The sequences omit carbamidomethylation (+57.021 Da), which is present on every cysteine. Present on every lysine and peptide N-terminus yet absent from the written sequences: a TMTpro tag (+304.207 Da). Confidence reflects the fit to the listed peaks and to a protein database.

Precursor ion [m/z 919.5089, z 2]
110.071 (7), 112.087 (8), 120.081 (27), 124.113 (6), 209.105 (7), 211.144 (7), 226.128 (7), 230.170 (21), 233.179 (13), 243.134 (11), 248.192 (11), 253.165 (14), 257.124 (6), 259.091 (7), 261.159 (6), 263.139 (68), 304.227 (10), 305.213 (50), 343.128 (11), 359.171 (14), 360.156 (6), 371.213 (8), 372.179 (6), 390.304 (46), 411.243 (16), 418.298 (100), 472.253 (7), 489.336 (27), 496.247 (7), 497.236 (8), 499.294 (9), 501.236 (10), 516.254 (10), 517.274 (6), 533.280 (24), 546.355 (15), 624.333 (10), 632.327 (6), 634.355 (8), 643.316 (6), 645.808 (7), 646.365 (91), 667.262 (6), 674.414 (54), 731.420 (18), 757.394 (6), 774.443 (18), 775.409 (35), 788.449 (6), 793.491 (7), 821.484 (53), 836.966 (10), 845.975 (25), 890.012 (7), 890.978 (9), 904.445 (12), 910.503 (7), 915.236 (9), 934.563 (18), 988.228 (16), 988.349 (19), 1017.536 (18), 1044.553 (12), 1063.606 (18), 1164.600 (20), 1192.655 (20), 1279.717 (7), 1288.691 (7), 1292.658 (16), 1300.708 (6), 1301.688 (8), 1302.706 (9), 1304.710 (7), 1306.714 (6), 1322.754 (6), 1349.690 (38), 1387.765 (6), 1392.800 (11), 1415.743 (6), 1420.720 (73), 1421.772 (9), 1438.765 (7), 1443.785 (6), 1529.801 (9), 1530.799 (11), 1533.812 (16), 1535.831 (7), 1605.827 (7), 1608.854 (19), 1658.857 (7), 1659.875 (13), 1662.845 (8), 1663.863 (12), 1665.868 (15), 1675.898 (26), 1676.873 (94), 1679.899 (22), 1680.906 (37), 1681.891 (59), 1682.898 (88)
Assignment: LAGQFLEELRNPF
Posterior probability: 99%
Chemical formula: C79[13C]7H133N19[15N]2O23
Calculated mass: 1837.0059 Da
Backbone bonds with an ion: 12 of 12
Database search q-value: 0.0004
Species: Homo sapiens
Observed mass: 1837.003 Da
Peak identities: y2 263.139; y4 533.280; y5 646.365; y6 775.409; y7 904.445; y8 1017.536; y9 1164.600; y10 1292.658; y11 1349.690; y12 1420.720; b1 418.298; b2 489.336; b3 546.355; b4 674.414; b5 821.484; b6 934.563; b7 1063.606; b8 1192.655; b10^2+ 731.420; b11^2+ 788.449; b12^2+ 836.966; y3-H2O 359.171; y3-NH3 360.156; y4-NH3 516.254; y6-H2O 757.394; a1 390.304; a5 793.491; precursor-H2O^2+ 910.503; internal LE 243.134; internal AGQ 257.124; internal EE 259.091; internal FL 261.159; R-NH3 immonium 112.087; F immonium 120.081; cleaved tag 305.213

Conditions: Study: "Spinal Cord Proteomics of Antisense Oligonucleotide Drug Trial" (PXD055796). This one is from Homo sapiens. Recorded for this sample: run type: fraction series; material: spinal cord tissue; extract: high-pH reversed-phase peptide fraction; fraction: 05. Protein cleavage by trypsin. Note that the data were acquired on Orbitrap Astral with HCD fragmentation.